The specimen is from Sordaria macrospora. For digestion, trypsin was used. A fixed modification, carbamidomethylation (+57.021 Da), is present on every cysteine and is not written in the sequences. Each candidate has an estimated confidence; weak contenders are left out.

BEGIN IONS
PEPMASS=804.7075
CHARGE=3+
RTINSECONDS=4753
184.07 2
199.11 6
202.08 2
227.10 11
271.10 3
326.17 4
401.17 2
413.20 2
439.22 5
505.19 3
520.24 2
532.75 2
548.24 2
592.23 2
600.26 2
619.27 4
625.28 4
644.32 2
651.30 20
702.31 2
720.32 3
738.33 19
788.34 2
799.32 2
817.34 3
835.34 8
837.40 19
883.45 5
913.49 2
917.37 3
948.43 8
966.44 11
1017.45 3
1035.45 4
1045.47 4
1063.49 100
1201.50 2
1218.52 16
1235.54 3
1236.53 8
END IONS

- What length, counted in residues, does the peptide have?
  22 residues in total.

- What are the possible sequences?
  LGDDFATDLSNSLPEVSPDYEK (0.99)

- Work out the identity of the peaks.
  439.22 [y3]; 651.30 [y5]; 738.33 [y6]; 837.40 [y7]; 966.44 [y8]; 1063.49 [y9]; 401.17 [b4]; 548.24 [b5]; 619.27 [b6]; 720.32 [b7]; 835.34 [b8]; 948.43 [b9]; 1035.45 [b10]; 1236.53 [b12]; 1045.47 [y9-H2O]; 702.31 [b7-H2O]; 817.34 [b8-H2O]; 1017.45 [b10-H2O]; 1218.52 [b12-H2O]; 520.24 [a5]; 184.07 [internal SN-H2O]; 199.11 [internal PE-CO]; 202.08 [internal SN]; 227.10 [internal PE]; 326.17 [internal PEV]; 413.20 [internal PEVS]; 505.19 [internal PDYE]; 625.28 [internal PEVSPD]

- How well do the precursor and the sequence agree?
  A theoretical m/z of 804.7078 puts the error at -0.4 ppm.

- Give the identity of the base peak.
  m/z 1063.49, ion y9, the last 9 residues (PEVSPDYEK), charge 1+.